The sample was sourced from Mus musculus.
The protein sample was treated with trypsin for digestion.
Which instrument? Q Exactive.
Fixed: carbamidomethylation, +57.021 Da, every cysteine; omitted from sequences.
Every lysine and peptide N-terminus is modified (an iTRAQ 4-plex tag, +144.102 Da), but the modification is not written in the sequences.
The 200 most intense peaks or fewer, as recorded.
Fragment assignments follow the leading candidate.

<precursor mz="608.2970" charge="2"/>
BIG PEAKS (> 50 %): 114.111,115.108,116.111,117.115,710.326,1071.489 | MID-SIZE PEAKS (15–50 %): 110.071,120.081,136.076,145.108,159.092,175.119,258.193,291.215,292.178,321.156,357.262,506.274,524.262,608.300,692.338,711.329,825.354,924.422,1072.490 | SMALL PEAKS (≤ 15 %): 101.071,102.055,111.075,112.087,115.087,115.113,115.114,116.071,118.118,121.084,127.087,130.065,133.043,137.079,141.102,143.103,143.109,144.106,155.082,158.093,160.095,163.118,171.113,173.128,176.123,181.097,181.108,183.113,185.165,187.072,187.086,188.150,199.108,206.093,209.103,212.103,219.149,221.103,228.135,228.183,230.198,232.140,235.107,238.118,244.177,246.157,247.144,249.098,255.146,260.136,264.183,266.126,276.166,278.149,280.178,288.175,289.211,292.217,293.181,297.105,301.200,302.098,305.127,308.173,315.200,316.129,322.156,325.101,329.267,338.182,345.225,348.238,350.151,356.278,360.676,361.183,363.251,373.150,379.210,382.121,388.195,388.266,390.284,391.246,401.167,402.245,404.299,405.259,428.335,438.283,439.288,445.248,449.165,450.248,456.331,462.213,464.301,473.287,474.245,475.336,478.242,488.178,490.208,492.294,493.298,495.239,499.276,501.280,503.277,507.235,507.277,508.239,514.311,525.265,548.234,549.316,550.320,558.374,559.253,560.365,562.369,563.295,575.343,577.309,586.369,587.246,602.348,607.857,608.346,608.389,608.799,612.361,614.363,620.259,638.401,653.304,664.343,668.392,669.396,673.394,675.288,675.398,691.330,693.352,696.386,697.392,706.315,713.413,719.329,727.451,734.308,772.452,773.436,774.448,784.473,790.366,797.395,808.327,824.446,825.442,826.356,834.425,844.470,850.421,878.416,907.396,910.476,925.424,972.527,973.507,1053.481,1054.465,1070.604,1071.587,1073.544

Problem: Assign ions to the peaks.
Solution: y1 +R = 175.119, y2 +Y = 338.182, y3 +W = 524.262, y4 +E = 653.304, y5 +G = 710.326, y6 +D = 825.354, y7 +V = 924.422, b1 +F = 292.178, b2 +V = 391.246, b3 +D = 506.274, b4 +G = 563.295, b5 +E = 692.338, b6 +W = 878.416, y1-NH3 = 158.093, y2-NH3 = 321.156, y3-NH3 = 507.235, y6-NH3 = 808.327, y7-NH3 = 907.396, a1 = 264.183, a2 = 363.251, a5 = 664.343, a6 = 850.421, p++ = 608.300, int. GE = 187.072, int. DGE = 302.098, int. EW = 316.129, int. WY-CO = 322.156, int. WY = 350.151, int. GEW = 373.150, int. VDGE = 401.167, int. DGEW = 488.178, immonium E = 102.055, immonium R-NH3 = 112.087, immonium F = 120.081, immonium Y = 136.076, immonium W = 159.092, intact tag = 145.108, reporter ion = 114.111, reporter ion = 115.108, reporter ion = 115.113, reporter ion = 115.114, reporter ion = 116.111, reporter ion = 117.115, reporter ion iso1 = 118.118, immonium F iso1 = 121.084, immonium Y iso1 = 137.079, immonium W iso1 = 160.095, y1 iso1 = 176.123, b1 iso1 = 293.181, b3 iso1 = 507.277, y3-NH3 iso1 = 508.239, y3 iso1 = 525.265, p++ iso1 = 608.799, y5 iso1 = 711.329, y6 iso1 = 826.356, y7 iso1 = 925.424

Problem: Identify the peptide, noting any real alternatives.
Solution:
* FVDGEWYR - confident

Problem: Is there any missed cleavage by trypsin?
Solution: It has none.

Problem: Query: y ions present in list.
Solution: y1, y2, y3, y4, y5, y6 and y7.

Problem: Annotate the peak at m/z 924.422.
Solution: m/z 924.422: y7, the last 7 residues (VDGEWYR), charge 1+.

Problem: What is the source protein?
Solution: Staphylococcal nuclease domain-containing protein 1 (Snd1, Q78PY7), residues 740 to 747.